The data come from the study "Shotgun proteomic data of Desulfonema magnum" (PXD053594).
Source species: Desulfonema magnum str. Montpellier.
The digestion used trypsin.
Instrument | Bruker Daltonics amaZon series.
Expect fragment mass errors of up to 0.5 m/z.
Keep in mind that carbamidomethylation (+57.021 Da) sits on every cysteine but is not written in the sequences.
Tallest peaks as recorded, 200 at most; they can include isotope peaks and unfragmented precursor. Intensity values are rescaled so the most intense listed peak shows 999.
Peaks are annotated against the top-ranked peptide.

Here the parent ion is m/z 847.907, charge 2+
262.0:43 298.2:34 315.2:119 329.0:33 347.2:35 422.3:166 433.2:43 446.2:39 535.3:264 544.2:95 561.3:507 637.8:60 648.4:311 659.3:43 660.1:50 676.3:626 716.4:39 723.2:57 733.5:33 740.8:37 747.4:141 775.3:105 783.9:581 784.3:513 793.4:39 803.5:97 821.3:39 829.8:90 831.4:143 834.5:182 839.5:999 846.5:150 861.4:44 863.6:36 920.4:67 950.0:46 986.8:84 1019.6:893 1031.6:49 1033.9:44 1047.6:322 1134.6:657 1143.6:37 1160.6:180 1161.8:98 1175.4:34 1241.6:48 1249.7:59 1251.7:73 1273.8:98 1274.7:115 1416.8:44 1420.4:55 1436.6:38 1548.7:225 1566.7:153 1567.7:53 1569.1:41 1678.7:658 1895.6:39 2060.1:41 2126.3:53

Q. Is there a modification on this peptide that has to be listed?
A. None.

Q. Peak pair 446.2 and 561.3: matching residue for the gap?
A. Taking the difference yields 115.1, in agreement with aspartate (D), residue mass 115.0.

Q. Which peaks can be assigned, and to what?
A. 422.3 y3 | 535.3 y4 | 648.4 y5 | 747.4 y6 | 834.5 y7 | 1019.6 y9 | 1134.6 y10 | 1249.7 y11 | 1566.7 y13 | 783.9 y13 2+ | 315.2 b2 | 446.2 b3 | 561.3 b4 | 676.3 b5 | 733.5 b6 | 861.4 b7 | 1047.6 b9 | 1160.6 b10 | 1273.8 b11 | 1548.7 b13 | 298.2 b2-NH3 | 544.2 b4-NH3 | 659.3 b5-NH3 | 716.4 b6-NH3 | 1143.6 b10-NH3 | 1416.8 b12-NH3 | 920.4 a8 | 1567.7 y13 isotope

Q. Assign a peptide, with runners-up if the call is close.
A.
  KWMDDGQSVLLCDK	99%